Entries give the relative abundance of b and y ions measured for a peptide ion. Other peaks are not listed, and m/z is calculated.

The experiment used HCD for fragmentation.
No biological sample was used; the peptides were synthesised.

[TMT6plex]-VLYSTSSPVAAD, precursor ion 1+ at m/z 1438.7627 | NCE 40
ion 329.239: 999 "b1+"
ion 442.323: 709 "b2+"
ion 605.386: 320 "b3+"
ion 692.418: 200 "b4+"
ion 793.466: 70 "b5+"
ion 880.498: 60 "b6+"
ion 967.530: 30 "b7+"

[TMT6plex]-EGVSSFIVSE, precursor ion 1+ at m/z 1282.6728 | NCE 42
ion 148.060: 20 "y1+"
ion 235.092: 20 "y2+"
ion 359.213: 639 "b1+"
ion 416.234: 989 "b2+"
ion 515.303: 759 "b3+"
ion 602.335: 899 "b4+"
ion 689.367: 999 "b5+"
ion 836.435: 360 "b6+"
ion 949.519: 80 "b7+"

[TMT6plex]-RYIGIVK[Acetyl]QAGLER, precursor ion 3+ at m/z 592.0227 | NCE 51
ion 175.119: 999 "y1+"
ion 193.639: 400 "b1++"
ion 275.171: 110 "b2++"
ion 304.162: 120 "y2+"
ion 331.713: 60 "b3++"
ion 360.224: 440 "b4++"
ion 386.271: 360 "b1+"
ion 416.766: 180 "b5++"
ion 466.300: 110 "b6++"
ion 474.267: 240 "y4+"
ion 545.304: 320 "y5+"
ion 549.335: 110 "b2+"
ion 551.353: 120 "b7++"
ion 615.382: 60 "b8++"
ion 662.419: 60 "b3+"
ion 673.363: 180 "y6+"
ion 719.440: 390 "b4+"
ion 832.524: 150 "b5+"
ion 843.468: 110 "y7+"
ion 931.593: 90 "b6+"
ion 942.537: 40 "y8+"
ion 1101.698: 20 "b7+"

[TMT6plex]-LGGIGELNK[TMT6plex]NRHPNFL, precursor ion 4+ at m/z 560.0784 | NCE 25
ion 490.266: 182 "y4+"
ion 537.663: 182 "b11+++"
ion 583.349: 999 "b12+++"
ion 653.714: 272 "b14+++"

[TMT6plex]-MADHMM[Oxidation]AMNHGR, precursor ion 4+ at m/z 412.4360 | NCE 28
ion 175.119: 120 "y1+"
ion 185.103: 240 "y3++"
ion 232.140: 460 "y2+"
ion 242.125: 60 "y4++"
ion 307.645: 20 "y5++"
ion 342.670: 599 "b4++"
ion 361.211: 40 "b1+"
ion 367.490: 80 "y9+++"
ion 369.199: 240 "y3+"
ion 416.681: 180 "y7++"
ion 432.248: 90 "b2+"
ion 481.708: 230 "b6++"
ion 482.202: 210 "y8++"
ion 517.227: 190 "b7++"
ion 547.275: 999 "b3+"
ion 582.747: 50 "b8++"
ion 614.283: 40 "y5+"
ion 639.769: 30 "b9++"
ion 684.334: 200 "b4+"
ion 685.320: 100 "y6+"
ion 815.374: 30 "b5+"
ion 832.355: 20 "y7+"

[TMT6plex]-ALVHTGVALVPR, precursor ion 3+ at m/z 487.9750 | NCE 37
ion 175.119: 90 "y1+"
ion 272.172: 170 "y2+"
ion 301.207: 130 "b1+"
ion 325.713: 250 "b4++"
ion 371.240: 70 "y3+"
ion 376.237: 150 "b5++"
ion 404.748: 160 "b6++"
ion 414.291: 549 "b2+"
ion 454.282: 80 "b7++"
ion 475.283: 10 "y9++"
ion 484.324: 150 "y4+"
ion 489.800: 80 "b8++"
ion 513.360: 999 "b3+"
ion 555.361: 430 "y5+"
ion 644.403: 10 "b11++"
ion 650.419: 60 "b4+"
ion 654.430: 130 "y6+"
ion 711.451: 430 "y7+"
ion 812.499: 340 "y8+"
ion 949.558: 30 "y9+"

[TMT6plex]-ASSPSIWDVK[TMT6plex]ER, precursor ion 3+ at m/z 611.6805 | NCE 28
ion 175.119: 285 "y1+"
ion 380.748: 999 "y4++"
ion 659.356: 143 "b5+"
ion 772.440: 143 "b6+"
ion 829.961: 285 "b11++"
ion 1073.547: 143 "b8+"

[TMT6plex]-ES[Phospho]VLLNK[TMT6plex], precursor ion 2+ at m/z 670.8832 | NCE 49
ion 359.213: 999 "b1+"
ion 376.276: 619 "y1+"
ion 490.319: 470 "y2+"
ion 526.211: 30 "b2+"
ion 603.403: 270 "y3+"
ion 716.487: 120 "y4+"
ion 815.555: 20 "y5+"

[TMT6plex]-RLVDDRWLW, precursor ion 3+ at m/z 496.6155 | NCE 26
ion 193.639: 78 "b1++"
ion 205.097: 467 "y1+"
ion 250.181: 52 "b2++"
ion 299.716: 52 "b3++"
ion 318.181: 65 "y2+"
ion 357.229: 999 "b4++"
ion 414.742: 597 "b5++"
ion 492.793: 272 "b6++"
ion 642.375: 195 "b8++"
ion 660.362: 337 "y4+"
ion 775.389: 584 "y5+"
ion 890.416: 182 "y6+"
ion 989.484: 78 "y7+"

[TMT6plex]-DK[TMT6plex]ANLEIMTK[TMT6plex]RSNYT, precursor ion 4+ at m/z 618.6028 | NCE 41
ion 120.066: 32 "y1+"
ion 283.129: 64 "y2+"
ion 345.197: 290 "b1+"
ion 351.731: 145 "b2++"
ion 387.250: 113 "b3++"
ion 444.271: 612 "b4++"
ion 499.285: 32 "y6++"
ion 500.813: 354 "b5++"
ion 549.809: 32 "y7++"
ion 565.335: 999 "b6++"
ion 611.369: 113 "b10+++"
ion 615.329: 48 "y8++"
ion 621.877: 290 "b7++"
ion 640.305: 32 "y5+"
ion 671.871: 129 "y9++"
ion 687.397: 129 "b8++"
ion 709.738: 97 "y14+++"
ion 730.427: 32 "b13+++"
ion 736.392: 64 "y10++"
ion 737.921: 32 "b9++"
ion 792.935: 48 "y11++"
ion 849.956: 32 "y12++"
ion 885.474: 32 "y13++"
ion 887.535: 32 "b4+"
ion 997.563: 16 "y6+"
ion 1098.610: 16 "y7+"
ion 1129.662: 32 "b6+"
ion 1229.651: 32 "y8+"

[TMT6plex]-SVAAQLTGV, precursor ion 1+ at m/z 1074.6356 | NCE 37
ion 175.108: 10 "y2+"
ion 276.155: 20 "y3+"
ion 317.202: 629 "b1+"
ion 416.271: 709 "b2+"
ion 487.308: 999 "b3+"
ion 558.345: 879 "b4+"
ion 686.403: 899 "b5+"
ion 799.488: 180 "b6+"
ion 900.535: 60 "b7+"
ion 957.557: 20 "b8+"

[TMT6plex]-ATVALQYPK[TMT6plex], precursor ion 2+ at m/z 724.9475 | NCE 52
ion 301.207: 789 "b1+"
ion 376.276: 280 "y1+"
ion 402.255: 999 "b2+"
ion 473.328: 709 "y2+"
ion 501.323: 629 "b3+"
ion 572.361: 619 "b4+"
ion 636.392: 30 "y3+"
ion 685.445: 110 "b5+"
ion 813.503: 30 "b6+"

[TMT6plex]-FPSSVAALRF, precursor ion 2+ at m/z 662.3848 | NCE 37
ion 166.086: 60 "y1+"
ion 322.187: 40 "y2+"
ion 377.239: 539 "b1+"
ion 474.291: 20 "b2+"
ion 506.309: 40 "y4+"
ion 561.323: 20 "b3+"
ion 577.346: 50 "y5+"
ion 579.845: 90 "b9++"
ion 648.355: 160 "b4+"
ion 676.414: 30 "y6+"
ion 747.424: 180 "b5+"
ion 763.446: 50 "y7+"
ion 818.461: 200 "b6+"
ion 850.478: 90 "y8+"
ion 889.498: 290 "b7+"
ion 947.531: 999 "y9+"
ion 1002.582: 80 "b8+"